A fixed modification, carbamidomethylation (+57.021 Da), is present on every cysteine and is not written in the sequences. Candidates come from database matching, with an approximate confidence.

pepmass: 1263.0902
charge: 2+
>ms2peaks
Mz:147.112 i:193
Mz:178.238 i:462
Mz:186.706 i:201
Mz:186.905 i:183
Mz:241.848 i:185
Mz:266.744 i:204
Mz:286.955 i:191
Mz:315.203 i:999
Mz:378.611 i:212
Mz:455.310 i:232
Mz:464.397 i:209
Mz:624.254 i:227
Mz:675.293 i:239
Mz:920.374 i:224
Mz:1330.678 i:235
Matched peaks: 147.112 y_1; 315.203 y_3; 1330.678 y_12
Peptide call: (ac)-TDKTESNM(ox)ETGNINIDEFLPAK - possible

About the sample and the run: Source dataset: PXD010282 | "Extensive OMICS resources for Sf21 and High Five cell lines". Species listed for the study: Spodoptera frugiperda and Trichoplusia ni. Experimental condition: strain: High Five; material: cells; extract: tryptic peptides, high pH reversed-phase prefractionated; method: MaxQuant Andromeda peak list, HCD FTMS. Proteins were cut into peptides with trypsin. Note that fragments of known charge are reported as if singly charged.